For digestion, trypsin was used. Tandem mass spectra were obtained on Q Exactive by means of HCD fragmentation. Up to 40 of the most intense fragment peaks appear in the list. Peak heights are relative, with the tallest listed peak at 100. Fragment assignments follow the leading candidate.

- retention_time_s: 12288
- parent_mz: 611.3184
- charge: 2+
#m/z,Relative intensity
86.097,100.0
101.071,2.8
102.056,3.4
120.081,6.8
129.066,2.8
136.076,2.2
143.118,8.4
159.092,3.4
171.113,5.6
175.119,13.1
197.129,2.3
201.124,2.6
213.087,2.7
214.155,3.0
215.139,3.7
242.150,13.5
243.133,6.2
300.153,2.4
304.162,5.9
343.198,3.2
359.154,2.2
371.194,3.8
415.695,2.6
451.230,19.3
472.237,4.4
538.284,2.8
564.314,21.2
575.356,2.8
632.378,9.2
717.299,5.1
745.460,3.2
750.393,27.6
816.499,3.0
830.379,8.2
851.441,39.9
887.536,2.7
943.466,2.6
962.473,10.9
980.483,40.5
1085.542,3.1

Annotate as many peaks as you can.
- 175.119: y1
- 304.162: y2
- 451.230: y3
- 564.314: y4
- 750.393: y5
- 851.441: y6
- 980.483: y7
- 129.066: b2
- 242.150: b3
- 371.194: b4
- 472.237: b5
- 962.473: y7-18
- 538.284: y8-18^2+
- 101.071: a2
- 214.155: a3
- 343.198: a4
- 143.118: int GI-28
- 171.113: int GI
- 215.139: int IE-28
- 243.133: int IE
- 300.153: int GIE
- 86.097: L/I immonium
- 102.056: E immonium
- 120.081: F immonium
- 159.092: W immonium

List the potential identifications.
AGIETWLFER (0.99)

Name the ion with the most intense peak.
The peak at m/z 86.097 is assigned to L/I immonium, which represents the immonium ion of leucine or isoleucine.

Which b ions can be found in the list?
b2, b3, b4 and b5.